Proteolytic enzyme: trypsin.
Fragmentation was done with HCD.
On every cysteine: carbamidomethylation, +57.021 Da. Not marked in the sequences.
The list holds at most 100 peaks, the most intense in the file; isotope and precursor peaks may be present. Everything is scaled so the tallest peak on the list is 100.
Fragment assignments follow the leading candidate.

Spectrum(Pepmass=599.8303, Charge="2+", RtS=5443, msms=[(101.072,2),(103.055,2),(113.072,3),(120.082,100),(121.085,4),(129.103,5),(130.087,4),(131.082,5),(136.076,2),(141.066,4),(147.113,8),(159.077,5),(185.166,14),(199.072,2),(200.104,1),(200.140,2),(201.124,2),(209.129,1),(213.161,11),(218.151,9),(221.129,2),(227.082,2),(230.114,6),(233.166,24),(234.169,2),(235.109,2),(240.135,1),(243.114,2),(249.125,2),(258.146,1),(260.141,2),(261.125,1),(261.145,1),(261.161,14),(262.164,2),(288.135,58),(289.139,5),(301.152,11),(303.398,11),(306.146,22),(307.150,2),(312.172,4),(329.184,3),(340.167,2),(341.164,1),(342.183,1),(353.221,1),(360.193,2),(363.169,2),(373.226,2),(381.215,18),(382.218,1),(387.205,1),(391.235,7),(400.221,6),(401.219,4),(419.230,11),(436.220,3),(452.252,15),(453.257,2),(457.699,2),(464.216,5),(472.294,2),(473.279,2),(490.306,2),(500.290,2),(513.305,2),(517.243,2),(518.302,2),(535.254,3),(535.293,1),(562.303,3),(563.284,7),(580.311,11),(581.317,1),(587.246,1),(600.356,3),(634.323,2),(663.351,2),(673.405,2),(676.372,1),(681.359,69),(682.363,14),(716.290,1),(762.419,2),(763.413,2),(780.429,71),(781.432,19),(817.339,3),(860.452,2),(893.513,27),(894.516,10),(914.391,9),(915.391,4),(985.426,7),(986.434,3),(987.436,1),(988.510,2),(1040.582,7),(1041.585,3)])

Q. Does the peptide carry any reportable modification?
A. No modifications to list.

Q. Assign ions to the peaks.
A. y(1) +K (147.113), y(2) +A (218.151), y(3) +Y (381.215), y(4) +A (452.252), y(5) +Q (580.311), y(6) +T (681.359), y(7) +V (780.429), y(8) +L (893.513), y(9) +F (1040.582), b(2) +GT (159.077), b(3) +F (306.146), b(4) +L (419.230), b(5) +V (518.302), y(1)-H2O (129.103), y(1)-NH3 (130.087), y(2)-H2O (200.140), y(2)-NH3 (201.124), y(5)-NH3 (563.284), y(6)-H2O (663.351), y(7)-H2O (762.419), b(2)-H2O (141.066), b(3)-H2O (288.135), b(5)-H2O (500.290), a(2) (131.082), a(4) (391.235), a(5) (490.306), internal LV-CO (185.166), internal QA (200.104), internal LV (213.161), internal TF-CO (221.129), internal TQ (230.114), internal FL-CO (233.166), internal AY (235.109), internal TF (249.125), internal FL (261.161), internal TQA (301.152), internal VTQ (329.184), internal QAY (363.169), internal VTQA (400.221), internal TQAY (464.216), Imm-Q (101.072), Imm-F (120.082), Imm-Y (136.076), Imm-F isotope (121.085), internal FL-CO isotope (234.169), internal FL isotope (262.164), b(3)-H2O isotope (289.139), b(3) isotope (307.150), y(3) isotope (382.218), y(4) isotope (453.257), y(5) isotope (581.317), y(6) isotope (682.363), y(7) isotope (781.432), y(8) isotope (894.516), y(9) isotope (1041.585)

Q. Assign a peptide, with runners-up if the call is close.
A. GTFLVTQAYAK
P(correct): 0.99

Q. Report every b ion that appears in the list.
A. b2, b3, b4 and b5.

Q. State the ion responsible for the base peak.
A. Assignment for m/z 120.082: Imm-F, i.e. the immonium ion of phenylalanine.

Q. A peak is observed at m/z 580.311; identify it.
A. The peak at m/z 580.311 is y(5): the last 5 residues (QAYAK), charge 1+.

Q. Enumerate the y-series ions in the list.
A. y1, y2, y3, y4, y5, y6, y7, y8 and y9.